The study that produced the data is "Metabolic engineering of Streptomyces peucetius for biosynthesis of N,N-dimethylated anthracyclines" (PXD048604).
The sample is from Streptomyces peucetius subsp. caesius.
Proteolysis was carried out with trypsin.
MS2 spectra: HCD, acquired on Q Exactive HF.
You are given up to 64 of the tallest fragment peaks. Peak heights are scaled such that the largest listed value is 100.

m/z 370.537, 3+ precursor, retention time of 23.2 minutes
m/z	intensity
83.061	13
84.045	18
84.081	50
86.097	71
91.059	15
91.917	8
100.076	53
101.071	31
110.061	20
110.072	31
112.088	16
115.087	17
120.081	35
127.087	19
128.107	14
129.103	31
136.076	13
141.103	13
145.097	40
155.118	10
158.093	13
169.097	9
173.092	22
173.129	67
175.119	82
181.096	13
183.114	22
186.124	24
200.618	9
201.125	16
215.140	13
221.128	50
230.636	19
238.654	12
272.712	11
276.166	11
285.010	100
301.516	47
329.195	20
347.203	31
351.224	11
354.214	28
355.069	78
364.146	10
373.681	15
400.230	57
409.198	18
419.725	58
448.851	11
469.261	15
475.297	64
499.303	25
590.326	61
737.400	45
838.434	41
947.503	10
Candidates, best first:
1. ATVTFDKATR 99%
Calculated mass: 1108.5877 Da
Matched intensity: 37%
Bonds covered: 8 of 9
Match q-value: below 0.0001
Order not shown by the fragments: A1-T2
Peak assignments:
175.119 → y1
276.166 → y2
347.203 → y3
475.297 → y4
590.326 → y5
737.400 → y6
838.434 → y7
419.725 → y7^2+
469.261 → y8^2+
173.092 → b2
158.093 → y1-17
329.195 → y3-18
145.097 → a2
84.081 → imm K-17
112.088 → imm R-17
120.081 → imm F